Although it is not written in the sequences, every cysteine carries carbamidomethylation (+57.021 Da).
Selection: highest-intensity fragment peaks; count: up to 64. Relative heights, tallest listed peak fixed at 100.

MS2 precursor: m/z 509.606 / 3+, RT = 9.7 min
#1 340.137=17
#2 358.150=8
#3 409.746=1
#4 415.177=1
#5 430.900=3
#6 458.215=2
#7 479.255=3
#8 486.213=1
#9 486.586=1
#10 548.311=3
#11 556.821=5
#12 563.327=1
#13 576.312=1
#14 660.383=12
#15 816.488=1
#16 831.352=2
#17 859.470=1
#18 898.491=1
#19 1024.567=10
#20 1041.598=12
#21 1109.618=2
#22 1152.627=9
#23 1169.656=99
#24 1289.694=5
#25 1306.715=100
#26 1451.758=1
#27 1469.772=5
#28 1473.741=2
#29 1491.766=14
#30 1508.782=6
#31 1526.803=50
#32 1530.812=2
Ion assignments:
* 1306.715 = y11
* 1169.656 = y10
* 1526.803 = precursor
* 340.137 = b3-H2O
* 1041.598 = y8
* 660.383 = y5
* 1024.567 = y8-NH3
* 1152.627 = y10-NH3
* 358.150 = b3
* 1469.772 = y12
* 556.821 = y9^2+
* 1289.694 = y11-NH3
* 548.311 = y9-NH3^2+
* 458.215 = a5
* 816.488 = y6
* 486.213 = b5
* 415.177 = b4
* 563.327 = y4
Suggested sequence: GYHGAPQRPYKPR (95%)
Mods: none
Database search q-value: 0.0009
Source protein: Uncharacterized protein (SAMN05444388_11023, A0A1M5SJM9)
Location: 115-127
Organism: Flavobacterium johnsoniae
Measured neutral mass: 1525.796 Da
Order not fixed by the main ion series: P6-Q7, Y10-R13

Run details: The sample analysed here came from Flavobacterium johnsoniae. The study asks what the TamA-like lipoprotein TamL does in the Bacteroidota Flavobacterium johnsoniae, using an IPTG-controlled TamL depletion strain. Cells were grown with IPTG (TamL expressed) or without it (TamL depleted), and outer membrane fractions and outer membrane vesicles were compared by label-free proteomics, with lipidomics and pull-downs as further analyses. Conditions of this sample: medium: CYE medium. Cleaved with trypsin. The instrument used was timsTOF Pro.